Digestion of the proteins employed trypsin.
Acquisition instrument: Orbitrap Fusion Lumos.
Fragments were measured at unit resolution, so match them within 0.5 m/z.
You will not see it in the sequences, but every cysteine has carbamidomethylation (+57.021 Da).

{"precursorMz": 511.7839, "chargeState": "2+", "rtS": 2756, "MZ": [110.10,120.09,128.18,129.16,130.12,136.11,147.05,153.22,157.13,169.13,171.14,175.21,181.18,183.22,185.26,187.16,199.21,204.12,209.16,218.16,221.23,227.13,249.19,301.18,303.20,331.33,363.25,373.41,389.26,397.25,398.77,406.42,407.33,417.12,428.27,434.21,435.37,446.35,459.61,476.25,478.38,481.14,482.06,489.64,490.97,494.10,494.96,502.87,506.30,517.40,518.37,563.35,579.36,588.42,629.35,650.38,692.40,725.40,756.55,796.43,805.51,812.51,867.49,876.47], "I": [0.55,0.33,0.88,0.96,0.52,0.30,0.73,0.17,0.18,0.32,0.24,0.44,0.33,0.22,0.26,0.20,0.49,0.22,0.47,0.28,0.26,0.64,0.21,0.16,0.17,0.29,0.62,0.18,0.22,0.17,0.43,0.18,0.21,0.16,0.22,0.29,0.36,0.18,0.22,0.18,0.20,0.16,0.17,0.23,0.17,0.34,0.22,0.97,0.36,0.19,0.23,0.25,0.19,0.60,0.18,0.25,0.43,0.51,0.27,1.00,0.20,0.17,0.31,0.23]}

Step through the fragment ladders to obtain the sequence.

Since the precursor at m/z 511.7839 has charge 2+, its neutral mass is 1021.553 Da.

y series read C-terminus first; origin at water plus a proton (19.018):
y1 147.05: +128.03 = K/Q
y2 218.16: +71.11 = A
y3 331.33: +113.17 = L/I
y4 446.35: +115.02 = D
y5 517.40: +71.05 = A
y6 588.42: +71.02 = A
y7 725.40: +136.98 = H
y8 796.43: +71.03 = A
y9 867.49: +71.06 = A
Remainder from the last y ion to MH+: 155.07 = a stretch of undetermined residues

For the b series, read from the N-terminus and start from a proton (1.007):
b2 227.13: +226.12 = a gap, perhaps E + P, or L/I + L/I
b4 435.37: +208.24 = a gap, perhaps A + H
b5 506.30: +70.93 = A
b(n) 692.40: +186.10 = a gap, perhaps W, or A + D, or E + G, or S + V
b(n) 805.51: +113.11 = L/I
b(n) 876.47: +70.96 = A
Difference between MH+ less water and the last b ion: 128.08 = K/Q

Sequence with mass gaps: (155.07 Da)AAHAADLA(K/Q). Each L may be isoleucine.

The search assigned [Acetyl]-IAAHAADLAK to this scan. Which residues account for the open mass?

155.07 = [Acetyl]-I (calculated 155.095)
Whole peptide: calculated 1021.556 Da, measured 1021.553.

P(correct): 0.85
Annotated peaks:
immonium H	110.10
a1	128.18
y1-H2O	129.16
y1	147.05
a2	199.21
b2-H2O	209.16
y2	218.16
b2	227.13
y3	331.33
y7++	363.25
y8++	398.77
a4	407.33
y4-H2O	428.27
y9++	434.21
b4	435.37
y4	446.35
parent-H2O++	502.87
b5	506.30
y5	517.40
y6	588.42
b7	692.40
y7	725.40
y8	796.43
b8	805.51
y9	867.49
b9	876.47